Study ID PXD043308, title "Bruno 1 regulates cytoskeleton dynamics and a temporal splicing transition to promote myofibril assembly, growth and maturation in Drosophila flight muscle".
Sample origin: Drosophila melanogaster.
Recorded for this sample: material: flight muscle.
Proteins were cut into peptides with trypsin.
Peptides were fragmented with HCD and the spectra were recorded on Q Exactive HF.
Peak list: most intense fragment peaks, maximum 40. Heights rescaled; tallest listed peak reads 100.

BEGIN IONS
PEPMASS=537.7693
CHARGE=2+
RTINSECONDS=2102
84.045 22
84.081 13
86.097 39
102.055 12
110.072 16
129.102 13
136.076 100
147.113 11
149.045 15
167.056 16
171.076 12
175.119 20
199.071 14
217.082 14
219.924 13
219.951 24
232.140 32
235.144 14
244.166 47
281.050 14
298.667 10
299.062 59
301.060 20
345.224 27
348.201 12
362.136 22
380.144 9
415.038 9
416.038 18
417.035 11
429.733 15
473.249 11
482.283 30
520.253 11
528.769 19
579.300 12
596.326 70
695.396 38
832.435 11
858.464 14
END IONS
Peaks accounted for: 84.05: immonium E-H2O, 86.10: immonium L/I, 102.06: a1, 110.07: immonium H, 136.08: immonium Y, 175.12: y1, 199.07: b2-H2O, 217.08: b2, 232.14: y2, 298.67: y5 2+, 345.22: y3, 348.20: y6 2+, 362.14: b3-H2O, 380.14: b3, 429.73: y7 2+, 473.25: y8 2+, 482.28: y4, 528.77: parent-H2O 2+, 579.30: y5-NH3, 596.33: y5, 695.40: y6, 858.46: y7
Proposed peptide: ESYVNHLGR
Reliability: 99%
Modified residues: none; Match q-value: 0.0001; Protein: GH08048p (Dmel\CG1774, Q9V9W4); Residues whose order the peaks leave open: none